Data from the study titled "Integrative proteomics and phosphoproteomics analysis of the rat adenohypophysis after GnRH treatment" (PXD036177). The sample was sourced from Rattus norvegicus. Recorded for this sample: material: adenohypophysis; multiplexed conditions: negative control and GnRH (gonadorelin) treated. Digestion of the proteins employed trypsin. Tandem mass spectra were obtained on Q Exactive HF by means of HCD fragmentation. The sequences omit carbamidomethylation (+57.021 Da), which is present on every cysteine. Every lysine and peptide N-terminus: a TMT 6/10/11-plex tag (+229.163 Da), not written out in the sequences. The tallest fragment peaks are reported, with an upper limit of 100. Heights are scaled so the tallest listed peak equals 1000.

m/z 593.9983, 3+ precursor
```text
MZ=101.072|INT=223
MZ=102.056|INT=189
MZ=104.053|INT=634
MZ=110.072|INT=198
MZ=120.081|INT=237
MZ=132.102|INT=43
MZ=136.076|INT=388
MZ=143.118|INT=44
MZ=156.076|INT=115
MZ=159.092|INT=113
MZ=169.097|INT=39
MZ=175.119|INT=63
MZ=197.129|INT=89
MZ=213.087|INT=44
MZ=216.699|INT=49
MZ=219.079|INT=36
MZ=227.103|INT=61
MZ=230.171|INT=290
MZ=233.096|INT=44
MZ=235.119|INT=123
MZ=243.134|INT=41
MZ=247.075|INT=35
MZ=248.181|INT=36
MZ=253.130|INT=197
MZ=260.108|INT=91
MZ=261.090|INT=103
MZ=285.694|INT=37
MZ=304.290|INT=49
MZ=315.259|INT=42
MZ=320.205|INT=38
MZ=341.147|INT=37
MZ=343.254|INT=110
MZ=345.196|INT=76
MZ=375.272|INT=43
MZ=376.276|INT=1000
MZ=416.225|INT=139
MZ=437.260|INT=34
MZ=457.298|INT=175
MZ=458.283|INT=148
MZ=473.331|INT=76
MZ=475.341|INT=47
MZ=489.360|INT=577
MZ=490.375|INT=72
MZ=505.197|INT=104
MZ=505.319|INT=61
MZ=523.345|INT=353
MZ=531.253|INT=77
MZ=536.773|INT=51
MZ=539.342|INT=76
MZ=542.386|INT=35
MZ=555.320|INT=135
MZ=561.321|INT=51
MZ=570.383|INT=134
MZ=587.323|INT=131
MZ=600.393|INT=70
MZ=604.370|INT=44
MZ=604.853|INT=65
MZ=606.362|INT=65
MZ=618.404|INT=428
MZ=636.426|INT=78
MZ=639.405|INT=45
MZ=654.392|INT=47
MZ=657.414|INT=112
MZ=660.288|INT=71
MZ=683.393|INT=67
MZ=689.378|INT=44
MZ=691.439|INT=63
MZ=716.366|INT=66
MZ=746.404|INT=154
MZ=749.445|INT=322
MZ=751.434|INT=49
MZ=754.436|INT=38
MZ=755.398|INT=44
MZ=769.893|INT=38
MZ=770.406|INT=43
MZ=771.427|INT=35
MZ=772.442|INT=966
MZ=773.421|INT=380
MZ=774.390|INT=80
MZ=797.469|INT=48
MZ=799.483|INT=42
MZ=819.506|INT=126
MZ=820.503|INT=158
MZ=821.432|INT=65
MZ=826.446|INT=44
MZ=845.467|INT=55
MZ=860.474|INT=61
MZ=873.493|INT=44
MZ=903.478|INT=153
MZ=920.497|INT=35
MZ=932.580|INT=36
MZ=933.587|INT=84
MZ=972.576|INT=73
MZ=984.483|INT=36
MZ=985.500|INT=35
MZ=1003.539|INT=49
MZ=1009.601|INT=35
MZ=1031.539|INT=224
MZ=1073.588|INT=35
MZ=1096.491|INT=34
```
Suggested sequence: INLSDMQMEIK [firm, 99%]
Modifications: only the fixed ones
Formula: C71[13C]8H136N16[15N]2O23S2
Calculated mass: 1778.9676 Da
Share of listed intensity explained: 51%
Bond coverage: 10 of 10
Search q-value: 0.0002
Protein match: Vesicle-trafficking protein SEC22a (Sec22a, Q642F4)
Protein's organism: Rattus norvegicus
Measured neutral mass: 1778.973 Da
Residues whose order the peaks leave open: none
Assignments: 376.276 y1 +K, 489.360 y2 +I, 618.404 y3 +E, 749.445 y4 +M, 343.254 b1 +I, 457.298 b2 +N, 570.383 b3 +L, 657.414 b4 +S, 772.442 b5 +D, 903.478 b6 +M, 1031.539 b7 +Q, 600.393 y3-18, 860.474 y5-17, 639.405 b4-18, 754.436 b5-18, 315.259 a1, 542.386 a3, 1003.539 a7, 219.079 internal DM-28, 233.096 internal ME-28, 243.134 internal EI, 247.075 internal DM, 260.108 internal MQ, 261.090 internal ME, 101.072 Q immonium, 102.056 E immonium, 104.053 M immonium, 230.171 tag ion